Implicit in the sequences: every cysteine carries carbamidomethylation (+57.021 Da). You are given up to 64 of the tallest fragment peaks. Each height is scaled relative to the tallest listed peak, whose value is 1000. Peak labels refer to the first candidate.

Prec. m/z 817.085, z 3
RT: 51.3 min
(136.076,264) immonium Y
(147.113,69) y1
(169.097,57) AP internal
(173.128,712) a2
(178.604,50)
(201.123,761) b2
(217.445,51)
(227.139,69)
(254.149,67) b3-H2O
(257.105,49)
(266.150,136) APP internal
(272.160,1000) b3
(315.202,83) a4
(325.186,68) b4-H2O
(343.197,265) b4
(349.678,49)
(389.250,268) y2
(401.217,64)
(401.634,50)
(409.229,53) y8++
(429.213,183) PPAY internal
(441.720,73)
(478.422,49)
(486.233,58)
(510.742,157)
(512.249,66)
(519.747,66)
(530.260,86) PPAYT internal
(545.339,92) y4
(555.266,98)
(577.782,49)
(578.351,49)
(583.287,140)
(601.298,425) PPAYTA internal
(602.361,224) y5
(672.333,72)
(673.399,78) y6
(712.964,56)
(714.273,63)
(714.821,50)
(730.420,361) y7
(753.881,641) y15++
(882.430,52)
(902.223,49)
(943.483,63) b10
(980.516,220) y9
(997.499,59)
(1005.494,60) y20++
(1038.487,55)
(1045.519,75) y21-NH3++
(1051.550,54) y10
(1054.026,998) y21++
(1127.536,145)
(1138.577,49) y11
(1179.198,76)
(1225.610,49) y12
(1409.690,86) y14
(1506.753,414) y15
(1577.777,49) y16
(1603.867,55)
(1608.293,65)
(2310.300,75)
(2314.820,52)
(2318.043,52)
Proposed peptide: TVAAPPAYTAPPSSSAYSGAGGVK[+114.0429]K [0.99]
Calculated monoisotopic mass: 2448.2285 Da
Matched intensity: 79%
Cleavages seen: 18 of 24
Protein: Amphiphysin (A0A0F7SMS8)
Location: 418-442
Taxon: Phaffia rhodozyma
Precursor neutral mass: 2448.233 Da
Stretches of unproven order: T1-V2, P6-T9, P12-S13, G22-V23

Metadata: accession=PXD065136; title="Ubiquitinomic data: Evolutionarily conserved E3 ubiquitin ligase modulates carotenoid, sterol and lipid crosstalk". Species of origin: Phaffia rhodozyma. Protein cleavage by trypsin. Fragment spectra were generated by HCD and measured on Q Exactive HF-X.